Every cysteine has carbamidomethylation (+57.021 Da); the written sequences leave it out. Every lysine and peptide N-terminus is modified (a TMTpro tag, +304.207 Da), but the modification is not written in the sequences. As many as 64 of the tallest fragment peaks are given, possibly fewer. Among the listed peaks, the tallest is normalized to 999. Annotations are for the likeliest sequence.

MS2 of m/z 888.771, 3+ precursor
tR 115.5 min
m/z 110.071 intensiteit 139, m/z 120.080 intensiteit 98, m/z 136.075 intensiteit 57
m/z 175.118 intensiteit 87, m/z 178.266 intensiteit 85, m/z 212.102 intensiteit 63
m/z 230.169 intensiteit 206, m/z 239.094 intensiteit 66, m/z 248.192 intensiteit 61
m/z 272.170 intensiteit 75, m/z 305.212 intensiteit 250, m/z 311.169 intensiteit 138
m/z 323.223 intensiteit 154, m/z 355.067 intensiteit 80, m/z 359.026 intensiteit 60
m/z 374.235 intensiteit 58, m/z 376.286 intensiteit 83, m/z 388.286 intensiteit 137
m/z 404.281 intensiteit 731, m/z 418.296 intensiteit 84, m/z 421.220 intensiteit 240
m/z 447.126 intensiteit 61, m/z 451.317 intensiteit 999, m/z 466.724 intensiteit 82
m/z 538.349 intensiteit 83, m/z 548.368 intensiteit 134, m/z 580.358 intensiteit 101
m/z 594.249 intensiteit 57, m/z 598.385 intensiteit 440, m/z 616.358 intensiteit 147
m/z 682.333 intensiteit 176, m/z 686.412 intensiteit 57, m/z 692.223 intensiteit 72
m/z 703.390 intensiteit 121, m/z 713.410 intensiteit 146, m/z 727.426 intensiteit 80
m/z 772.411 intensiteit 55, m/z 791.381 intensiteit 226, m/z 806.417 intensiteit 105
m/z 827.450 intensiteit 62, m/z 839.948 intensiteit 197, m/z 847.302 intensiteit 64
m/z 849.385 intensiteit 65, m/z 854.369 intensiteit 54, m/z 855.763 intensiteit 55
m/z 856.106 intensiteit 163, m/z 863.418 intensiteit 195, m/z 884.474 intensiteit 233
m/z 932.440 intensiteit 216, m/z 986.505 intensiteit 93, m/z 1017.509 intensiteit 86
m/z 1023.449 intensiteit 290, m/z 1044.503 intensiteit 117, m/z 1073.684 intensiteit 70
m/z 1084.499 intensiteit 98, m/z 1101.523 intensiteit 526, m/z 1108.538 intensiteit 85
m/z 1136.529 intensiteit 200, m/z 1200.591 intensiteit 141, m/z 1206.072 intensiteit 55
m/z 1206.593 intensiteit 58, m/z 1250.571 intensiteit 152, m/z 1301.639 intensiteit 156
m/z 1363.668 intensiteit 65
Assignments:
immonium F	120.080
cleaved tag	305.212
a1	376.286
b1	404.281
CGND internal	447.126
y1	451.317
y2	598.385
b3	616.358
b4	703.390
y3	713.410
y4	827.450
b5	863.418
y5	884.474
b6	1023.449
y6	1044.503
y7-NH3	1084.499
y7	1101.523
a7	1108.538
b7	1136.529
y8	1200.591
b8	1250.571
y9	1301.639
b9	1363.668
Peptide candidates: {"VPDSCCINITVGCGNDFK": "99%"}
PTMs: only the fixed ones; Elemental formula: C100[13C]14H184N26[15N]4O36S3; Calculated monoisotopic mass: 2663.3003 Da; Intensity explained: 56%; Bond coverage: 16 of 17; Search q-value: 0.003

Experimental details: Phosphoproteomics runs (pSer/pThr/pTyr) of TMT-labelled multiplexed samples, acquired in several TMT batches, each fractionated before LC-MS. Conditions of this sample: fraction: 6. Digestion of the proteins employed trypsin. Fragmentation used: HCD.